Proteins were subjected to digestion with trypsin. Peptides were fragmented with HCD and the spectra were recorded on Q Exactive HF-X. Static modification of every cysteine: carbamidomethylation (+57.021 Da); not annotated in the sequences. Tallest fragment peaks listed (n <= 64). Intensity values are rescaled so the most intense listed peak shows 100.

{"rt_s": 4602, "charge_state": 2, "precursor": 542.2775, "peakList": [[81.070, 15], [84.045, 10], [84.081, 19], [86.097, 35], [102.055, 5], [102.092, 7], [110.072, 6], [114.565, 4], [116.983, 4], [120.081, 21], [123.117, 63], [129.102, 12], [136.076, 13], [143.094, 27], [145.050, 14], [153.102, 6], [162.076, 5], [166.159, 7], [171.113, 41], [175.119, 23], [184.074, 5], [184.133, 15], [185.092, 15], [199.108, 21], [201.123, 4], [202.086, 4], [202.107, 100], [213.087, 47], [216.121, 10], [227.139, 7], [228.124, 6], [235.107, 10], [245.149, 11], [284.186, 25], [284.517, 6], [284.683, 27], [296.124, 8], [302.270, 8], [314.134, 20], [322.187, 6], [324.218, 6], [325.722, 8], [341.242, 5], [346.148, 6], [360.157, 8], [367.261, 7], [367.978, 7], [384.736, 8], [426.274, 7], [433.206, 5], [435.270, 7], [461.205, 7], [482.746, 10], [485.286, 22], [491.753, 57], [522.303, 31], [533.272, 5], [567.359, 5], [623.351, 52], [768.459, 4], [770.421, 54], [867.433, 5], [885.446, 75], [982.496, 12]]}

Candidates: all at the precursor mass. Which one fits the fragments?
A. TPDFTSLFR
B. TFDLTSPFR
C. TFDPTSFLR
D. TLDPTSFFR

Choose A, TPDFTSLFR. Matched b and y ions: 12 for A, 4 for B, 7 for C and 4 for D.

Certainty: very high
What each peak is: y(1) = 175.119 | y(2) = 322.187 | y(3) = 435.270 | y(4) = 522.303 | y(5) = 623.351 | y(6) = 770.421 | y(7) = 885.446 | y(8) = 982.496 | y(8)++ = 491.753 | b(2) = 199.108 | b(3) = 314.134 | b(4) = 461.205 | y(7)-H2O = 867.433 | y(8)-H2O++ = 482.746 | b(3)-H2O = 296.124 | a(2) = 171.113 | a(4) = 433.206 | parent-H2O++ = 533.272 | PD-CO internal = 185.092 | SL internal = 201.123 | PD internal = 213.087 | PDF internal = 360.157 | imm(L/I) = 86.097 | imm(F) = 120.081